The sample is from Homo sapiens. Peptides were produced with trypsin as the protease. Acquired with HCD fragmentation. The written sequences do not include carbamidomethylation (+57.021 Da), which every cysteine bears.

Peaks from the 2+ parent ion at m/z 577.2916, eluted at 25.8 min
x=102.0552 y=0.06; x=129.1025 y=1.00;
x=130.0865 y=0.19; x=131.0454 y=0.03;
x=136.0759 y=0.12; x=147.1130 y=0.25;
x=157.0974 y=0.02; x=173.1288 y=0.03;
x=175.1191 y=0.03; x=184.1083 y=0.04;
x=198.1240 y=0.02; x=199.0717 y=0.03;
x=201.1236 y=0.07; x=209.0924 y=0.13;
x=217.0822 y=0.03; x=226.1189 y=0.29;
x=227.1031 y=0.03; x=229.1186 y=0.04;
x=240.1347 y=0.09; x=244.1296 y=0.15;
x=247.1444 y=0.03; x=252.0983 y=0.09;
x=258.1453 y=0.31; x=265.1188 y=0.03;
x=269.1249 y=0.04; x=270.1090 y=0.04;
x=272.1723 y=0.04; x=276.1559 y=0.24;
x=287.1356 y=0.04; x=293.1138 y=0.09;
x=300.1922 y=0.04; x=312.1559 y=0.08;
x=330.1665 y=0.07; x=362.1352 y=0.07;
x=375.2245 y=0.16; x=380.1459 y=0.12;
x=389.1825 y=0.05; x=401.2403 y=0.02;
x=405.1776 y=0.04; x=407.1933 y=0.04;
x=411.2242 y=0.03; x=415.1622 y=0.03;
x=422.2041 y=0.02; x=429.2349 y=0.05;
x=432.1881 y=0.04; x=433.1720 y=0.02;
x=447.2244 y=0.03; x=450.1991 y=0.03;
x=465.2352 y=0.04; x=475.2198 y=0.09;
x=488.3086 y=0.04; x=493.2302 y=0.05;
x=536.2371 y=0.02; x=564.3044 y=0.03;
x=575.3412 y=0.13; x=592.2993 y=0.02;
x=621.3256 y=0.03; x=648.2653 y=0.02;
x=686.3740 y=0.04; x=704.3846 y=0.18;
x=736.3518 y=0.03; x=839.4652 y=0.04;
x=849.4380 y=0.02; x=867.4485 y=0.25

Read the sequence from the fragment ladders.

The precursor at m/z 577.2916 with charge 2+ has a neutral mass of 1152.569 Da.

y ladder, starting at 19.018 for water plus a proton, read from the C-terminus:
y1 147.1130: +128.0952 = K
y2 276.1559: +129.0429 = E
y3 375.2245: +99.0686 = V
y4 488.3086: +113.0841 = L/I
y5 575.3412: +87.0326 = S
y6 704.3846: +129.0434 = E
y7 867.4485: +163.0639 = Y
Mass difference, last y ion to MH+: 286.13 = residues not identified by this step

For the b series, read from the N-terminus and start from a proton (1.007):
b? 287.1356: +286.1283 = residues not identified by this step
b? 450.1991: +163.0635 = Y

From these steps alone: <gap 286.1283>YESLVEK. I and L are not distinguished.

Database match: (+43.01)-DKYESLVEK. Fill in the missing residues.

- (+43.01)-DK: calculated 286.128, observed 286.1283
The peptide's calculated mass is 1152.566 Da.

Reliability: 99%
Peak identities:
102.0552 → imm E
129.1025 → y1-H2O
130.0865 → y1-NH3
131.0454 → a1
136.0759 → imm Y
147.1130 → y1
173.1288 → SL-CO internal
199.0717 → ES-H2O internal
201.1236 → SL internal
217.0822 → ES internal
229.1186 → VE internal
258.1453 → y2-H2O
265.1188 → YE-CO internal
269.1249 → b2-H2O
270.1090 → b2-NH3
276.1559 → y2
287.1356 → b2
293.1138 → YE internal
300.1922 → SLV internal
312.1559 → ESL-H2O internal
330.1665 → ESL internal
362.1352 → YES-H2O internal
375.2245 → y3
380.1459 → YES internal
422.2041 → a3
429.2349 → ESLV internal
432.1881 → b3-H2O
433.1720 → b3-NH3
450.1991 → b3
488.3086 → y4
493.2302 → YESL internal
575.3412 → y5
648.2653 → b5-H2O
686.3740 → y6-H2O
704.3846 → y6
849.4380 → y7-H2O
867.4485 → y7